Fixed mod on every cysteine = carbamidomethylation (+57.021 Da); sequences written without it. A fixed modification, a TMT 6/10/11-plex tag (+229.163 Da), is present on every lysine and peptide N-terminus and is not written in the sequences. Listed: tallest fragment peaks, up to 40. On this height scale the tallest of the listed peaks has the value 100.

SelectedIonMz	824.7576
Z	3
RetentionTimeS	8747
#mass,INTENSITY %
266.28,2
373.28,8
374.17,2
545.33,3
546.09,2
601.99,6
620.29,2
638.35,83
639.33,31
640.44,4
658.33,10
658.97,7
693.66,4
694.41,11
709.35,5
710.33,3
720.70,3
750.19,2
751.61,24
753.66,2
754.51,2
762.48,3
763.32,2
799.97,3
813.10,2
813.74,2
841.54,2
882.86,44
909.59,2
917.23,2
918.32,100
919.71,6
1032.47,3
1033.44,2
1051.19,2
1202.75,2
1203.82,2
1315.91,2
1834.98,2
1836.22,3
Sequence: NFEAAQQALLADMMAPPAPTR
How sure: high, 90%
Next best: n/a
Mods: only the fixed ones; Formula: C105[13C]4H175N28[15N]O32S2; Theoretical neutral mass: 2471.2504 Da; Precursor error: +0.2 ppm; Cleavages seen: 8 of 20; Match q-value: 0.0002; Source protein: Microtubule-associated protein (PAPYR_2666, A0ABQ8UT06); Protein's organism: Paratrimastix pyriformis; Residues the ladder does not order: N1-A5, Q6-A8, A11-D12, P16-A18, P19-R21
Ion assignments:
y3: 373.28
y3 isotope: 374.17
b8 2+: 545.33
b9 2+: 601.99
y6: 638.35
y6 isotope: 639.33
b10 2+: 658.33
y7: 709.35
y7 isotope: 710.33
b12 2+: 751.61
b5: 762.48
b5 isotope: 763.32
b14 2+: 882.86
b15 2+: 918.32
b9: 1202.75
b10: 1315.91
b15: 1834.98

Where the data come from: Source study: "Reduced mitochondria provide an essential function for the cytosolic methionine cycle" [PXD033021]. The sample comes from Paratrimastix pyriformis. The sample: material: cells; tmt channels: differential centrifugation subcellular fractions (LOPIT). Digest: trypsin. Note that the data were acquired on Orbitrap Fusion with CID fragmentation. Fragment tolerance: 0.5 m/z.